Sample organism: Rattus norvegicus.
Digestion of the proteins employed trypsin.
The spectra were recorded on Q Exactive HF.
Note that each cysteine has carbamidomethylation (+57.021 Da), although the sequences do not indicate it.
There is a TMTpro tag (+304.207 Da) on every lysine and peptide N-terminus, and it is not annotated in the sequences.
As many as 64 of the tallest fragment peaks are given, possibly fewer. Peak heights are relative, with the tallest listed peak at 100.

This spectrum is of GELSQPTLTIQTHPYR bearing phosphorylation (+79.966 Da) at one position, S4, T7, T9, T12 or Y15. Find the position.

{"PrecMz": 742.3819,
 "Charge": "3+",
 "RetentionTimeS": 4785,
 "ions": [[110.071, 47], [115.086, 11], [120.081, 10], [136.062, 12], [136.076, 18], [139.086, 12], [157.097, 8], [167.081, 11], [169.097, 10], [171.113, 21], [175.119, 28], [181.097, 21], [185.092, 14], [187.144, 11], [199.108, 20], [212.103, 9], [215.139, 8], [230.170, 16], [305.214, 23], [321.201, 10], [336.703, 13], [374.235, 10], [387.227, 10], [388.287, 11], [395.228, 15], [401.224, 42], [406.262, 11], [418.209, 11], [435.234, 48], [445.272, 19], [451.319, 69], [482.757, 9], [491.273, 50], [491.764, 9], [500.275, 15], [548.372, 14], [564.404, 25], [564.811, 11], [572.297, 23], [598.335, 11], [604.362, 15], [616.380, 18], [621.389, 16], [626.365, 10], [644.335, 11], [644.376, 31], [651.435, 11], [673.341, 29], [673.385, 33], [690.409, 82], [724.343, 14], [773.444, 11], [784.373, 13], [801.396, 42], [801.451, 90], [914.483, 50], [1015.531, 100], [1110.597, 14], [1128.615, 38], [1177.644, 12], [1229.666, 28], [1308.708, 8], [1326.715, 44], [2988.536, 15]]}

Answer: S4 (GELS[+79.9663]QPTLTIQTHPYR). The fragment evidence, y10 at 1229.666 and y11 at 1326.715, agrees with S4 but not with T7. The ions y8 at 1015.531, y9 at 1128.615 and y11 at 1326.715 fit S4 and not T9. The ions y7 at 914.483, y8 at 1015.531 and y11 at 1326.715 fit S4 and not T12.

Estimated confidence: very strong
Matched peaks: y1 = 175.119, y3 = 435.234, y4 = 572.297, y5 = 673.341, y6 = 801.396, y7 = 914.483, y8 = 1015.531, y9 = 1128.615, y9++ = 564.811, y10 = 1229.666, y11 = 1326.715, b2 = 491.273, b3 = 604.362, y3-NH3 = 418.209, y6-NH3 = 784.373, y9-H2O = 1110.597, y11-H2O = 1308.708, b4-H3PO4 = 673.385, PT-CO internal = 171.113, PT-H2O internal = 181.097, TL-CO internal = 187.144, PT internal = 199.108, TL internal = 215.139, immonium H = 110.071, immonium Y = 136.076, tag ion = 305.214